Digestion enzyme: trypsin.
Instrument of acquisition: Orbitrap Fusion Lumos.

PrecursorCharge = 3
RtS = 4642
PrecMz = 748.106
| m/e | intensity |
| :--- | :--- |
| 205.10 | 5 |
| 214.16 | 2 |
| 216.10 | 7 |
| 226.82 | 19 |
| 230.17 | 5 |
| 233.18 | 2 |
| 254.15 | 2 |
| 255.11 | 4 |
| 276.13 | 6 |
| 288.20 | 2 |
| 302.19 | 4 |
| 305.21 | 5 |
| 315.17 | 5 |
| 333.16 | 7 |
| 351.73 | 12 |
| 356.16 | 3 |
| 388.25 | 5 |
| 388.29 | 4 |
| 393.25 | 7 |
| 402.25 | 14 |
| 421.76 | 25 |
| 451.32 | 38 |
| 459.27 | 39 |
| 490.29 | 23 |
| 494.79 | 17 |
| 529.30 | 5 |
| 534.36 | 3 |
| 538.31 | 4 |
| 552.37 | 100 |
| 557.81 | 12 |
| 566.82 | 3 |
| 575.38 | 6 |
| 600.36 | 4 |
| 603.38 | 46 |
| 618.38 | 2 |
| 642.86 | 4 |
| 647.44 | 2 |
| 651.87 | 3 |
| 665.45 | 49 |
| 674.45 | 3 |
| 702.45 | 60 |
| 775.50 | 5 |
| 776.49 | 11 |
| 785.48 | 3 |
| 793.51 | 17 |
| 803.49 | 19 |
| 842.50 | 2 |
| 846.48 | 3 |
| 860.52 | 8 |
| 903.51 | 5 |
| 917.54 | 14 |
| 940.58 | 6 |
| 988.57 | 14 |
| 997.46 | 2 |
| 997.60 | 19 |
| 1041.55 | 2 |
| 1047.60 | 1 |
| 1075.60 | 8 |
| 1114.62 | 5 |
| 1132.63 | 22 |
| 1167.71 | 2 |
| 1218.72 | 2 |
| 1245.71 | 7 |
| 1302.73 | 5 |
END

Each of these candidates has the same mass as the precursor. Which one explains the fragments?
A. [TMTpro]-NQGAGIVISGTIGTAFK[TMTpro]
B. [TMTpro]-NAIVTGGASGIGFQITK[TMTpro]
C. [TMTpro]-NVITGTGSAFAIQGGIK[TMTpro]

The peptide is [TMTpro]-NAIVTGGASGIGFQITK[TMTpro] (B).

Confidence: 0.99
Annotation: 451.32: y1 | 552.37: y2 | 665.45: y3 | 793.51: y4 | 940.58: y5 | 997.60: y6 | 1167.71: y8 | 490.29: b2 | 603.38: b3 | 702.45: b4 | 803.49: b5 | 860.52: b6 | 917.54: b7 | 988.57: b8 | 1075.60: b9 | 1132.63: b10 | 1245.71: b11 | 1302.73: b12 | 534.36: y2-H2O | 647.44: y3-H2O | 775.50: y4-H2O | 776.49: y4-NH3 | 388.25: y4-H2O^2 | 785.48: b5-H2O | 842.50: b6-H2O | 1114.62: b10-H2O | 575.38: a3 | 674.45: a4 | 205.10: internal GF | 216.10: internal TGG | 276.13: internal FQ | 315.17: internal VTGG | 333.16: internal GFQ | 305.21: cleaved tag